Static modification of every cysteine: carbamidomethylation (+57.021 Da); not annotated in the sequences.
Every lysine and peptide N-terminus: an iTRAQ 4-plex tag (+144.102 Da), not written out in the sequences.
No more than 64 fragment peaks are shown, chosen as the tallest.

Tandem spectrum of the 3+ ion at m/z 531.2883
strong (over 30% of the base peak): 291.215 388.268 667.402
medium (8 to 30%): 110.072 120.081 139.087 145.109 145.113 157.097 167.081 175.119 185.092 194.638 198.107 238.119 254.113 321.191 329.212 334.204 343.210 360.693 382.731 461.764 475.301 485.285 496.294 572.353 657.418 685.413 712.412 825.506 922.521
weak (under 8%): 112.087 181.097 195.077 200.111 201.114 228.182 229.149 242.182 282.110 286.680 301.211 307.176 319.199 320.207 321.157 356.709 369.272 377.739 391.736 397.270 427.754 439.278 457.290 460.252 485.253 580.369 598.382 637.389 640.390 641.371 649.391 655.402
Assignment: RLPSSPAS(+79.97)PSPK
Match probability: 99%
Modifications: phosphorylation on S8
Matched intensity: 66%
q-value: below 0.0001
From protein: Band 4.1-like protein 1 (Epb41l1, Q9Z2H5)
Protein's organism: Mus musculus
Observed mass: 1590.843 Da
Fragment matches: 291.215 -> y1; 388.268 -> y2; 194.638 -> y2++; 475.301 -> y3; 572.353 -> y4; 286.680 -> y4++; 301.211 -> b1; 598.382 -> b4; 685.413 -> b5; 343.210 -> b5++; 391.736 -> b6++; 457.290 -> y3-H2O; 229.149 -> y3-H2O++; 641.371 -> y5-H3PO4; 321.191 -> y5-H3PO4++; 712.412 -> y6-H3PO4; 356.709 -> y6-H3PO4++; 397.270 -> b2-NH3; 580.369 -> b4-H2O; 667.402 -> b5-H2O; 334.204 -> b5-H2O++; 382.731 -> b6-H2O++; 922.521 -> b8-H3PO4; 461.764 -> b8-H3PO4++; 657.418 -> a5; 157.097 -> PS-CO internal; 167.081 -> PS-H2O internal; 185.092 -> PS internal; 112.087 -> R-NH3 immonium; 145.109 -> intact tag

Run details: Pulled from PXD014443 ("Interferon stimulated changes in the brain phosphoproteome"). Sample source (organism): Mus musculus. Sample conditions: material: primary astrocytes; extract: singly phosphorylated peptides; fraction: 2. The enzyme used for digestion was trypsin. The experiment used Q Exactive as its mass spectrometer.